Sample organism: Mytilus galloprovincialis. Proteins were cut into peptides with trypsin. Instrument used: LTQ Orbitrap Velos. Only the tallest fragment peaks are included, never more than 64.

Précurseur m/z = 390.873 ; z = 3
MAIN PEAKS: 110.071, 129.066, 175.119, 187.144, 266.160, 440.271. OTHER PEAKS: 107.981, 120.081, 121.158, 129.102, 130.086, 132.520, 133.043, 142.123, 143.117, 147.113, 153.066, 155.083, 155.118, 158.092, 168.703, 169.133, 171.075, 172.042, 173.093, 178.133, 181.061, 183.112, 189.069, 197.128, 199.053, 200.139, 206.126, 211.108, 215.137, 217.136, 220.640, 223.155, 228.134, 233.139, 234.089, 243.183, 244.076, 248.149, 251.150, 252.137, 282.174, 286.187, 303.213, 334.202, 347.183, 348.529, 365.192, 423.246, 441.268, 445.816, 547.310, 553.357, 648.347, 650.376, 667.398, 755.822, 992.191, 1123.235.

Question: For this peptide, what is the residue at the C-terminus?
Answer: R, arginine.

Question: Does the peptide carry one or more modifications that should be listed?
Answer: Affirmative: carbamidomethylation on C2.

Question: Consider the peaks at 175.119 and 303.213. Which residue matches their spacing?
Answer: Peak-to-peak difference 128.094; matches lysine (K), residue mass 128.095.

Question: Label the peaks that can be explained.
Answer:
175.119 → y(1) +R
303.213 → y(2) +K
440.271 → y(3) +H
220.640 → y(3)^2+
553.357 → y(4) +I
667.398 → y(5) +N
334.202 → y(5)^2+
441.268 → y(7)^2+ +TI
158.092 → y(1)-NH3
286.187 → y(2)-NH3
423.246 → y(3)-NH3
650.376 → y(5)-NH3
365.192 → internal-NIH
110.071 → immonium H
133.043 → immonium C(cam)

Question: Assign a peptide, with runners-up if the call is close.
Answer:
#1 EC(cam)TINIHKR	secure

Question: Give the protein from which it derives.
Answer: Large ribosomal subunit protein eL31 (MGAL_10B028372, A0A8B6EU41), residues 24 to 32 (shared; other genes: 1).

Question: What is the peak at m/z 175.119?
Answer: At m/z 175.119: y(1), corresponding to the last residue (R), charge 1+.

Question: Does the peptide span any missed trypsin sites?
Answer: 1, namely after K8.